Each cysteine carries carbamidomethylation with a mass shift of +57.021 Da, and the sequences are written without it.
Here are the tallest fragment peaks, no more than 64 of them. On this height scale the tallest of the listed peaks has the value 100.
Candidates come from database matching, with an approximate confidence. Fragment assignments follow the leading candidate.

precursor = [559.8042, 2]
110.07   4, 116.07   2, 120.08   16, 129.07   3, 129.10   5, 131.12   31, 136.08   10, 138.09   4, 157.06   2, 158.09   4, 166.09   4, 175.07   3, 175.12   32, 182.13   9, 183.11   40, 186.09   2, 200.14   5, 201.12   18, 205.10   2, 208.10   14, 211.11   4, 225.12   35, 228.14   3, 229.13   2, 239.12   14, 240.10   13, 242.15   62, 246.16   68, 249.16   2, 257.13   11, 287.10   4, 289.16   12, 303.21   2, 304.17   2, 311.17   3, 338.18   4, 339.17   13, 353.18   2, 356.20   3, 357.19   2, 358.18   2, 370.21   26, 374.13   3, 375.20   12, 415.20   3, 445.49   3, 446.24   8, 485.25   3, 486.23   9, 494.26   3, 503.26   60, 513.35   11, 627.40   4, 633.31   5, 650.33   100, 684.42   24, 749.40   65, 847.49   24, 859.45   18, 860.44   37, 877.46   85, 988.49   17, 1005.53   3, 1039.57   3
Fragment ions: 175.12: y1 +R; 246.16: y2 +A; 375.20: y3 +E; 446.24: y4 +A; 503.26: y5 +G; 650.33: y6 +F; 749.40: y7 +V; 877.46: y8 +Q; 1005.53: y9 +Q; 242.15: b2 +IQ; 370.21: b3 +Q; 158.09: y1-NH3; 229.13: y2-NH3; 357.19: y3-H2O; 358.18: y3-NH3; 485.25: y5-H2O; 486.23: y5-NH3; 633.31: y6-NH3; 859.45: y8-H2O; 860.44: y8-NH3; 988.49: y9-NH3; 494.26: y9-H2O++; 225.12: b2-NH3; 353.18: b3-NH3; 129.07: GA internal; 200.14: QV-CO internal; 205.10: FG internal; 228.14: QV internal; 257.13: QQ internal; 304.17: VFG internal; 356.20: QQV internal; 120.08: immonium F
Leading candidate: IQQVFGAEAR, 99%
Theoretical neutral mass: 1117.5880 Da; Source protein: GTPase IMAP family member 8 (GIMAP8, Q8ND71); Protein positions: 117-126; Taxon: Homo sapiens

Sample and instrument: Organism of origin: Homo sapiens. The spectra were recorded with HCD fragmentation.